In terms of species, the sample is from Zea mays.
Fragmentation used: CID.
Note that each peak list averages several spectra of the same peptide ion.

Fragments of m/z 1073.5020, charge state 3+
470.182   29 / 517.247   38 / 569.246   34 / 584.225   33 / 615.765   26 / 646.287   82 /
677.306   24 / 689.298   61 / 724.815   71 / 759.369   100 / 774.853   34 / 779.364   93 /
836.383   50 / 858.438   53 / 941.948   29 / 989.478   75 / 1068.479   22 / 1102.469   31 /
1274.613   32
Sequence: EIGVEC[Carbamidomethyl]GGSNVQFAVNPADGEVMVIEMNPR
Confidence: 90%
Mods: carbamidomethylation on C6
Calculated monoisotopic mass: 3217.4842 Da
Intensity explained: 67%
Ions assigned: 470.18 int PADGE, 517.25 y_4, 569.25 int PADGEV, 646.29 y_5, 759.37 y_6, 779.36 y_14++, 836.38 y_15++, 858.44 y_7, 989.48 y_8, 1102.47 b_11, 1274.61 y_11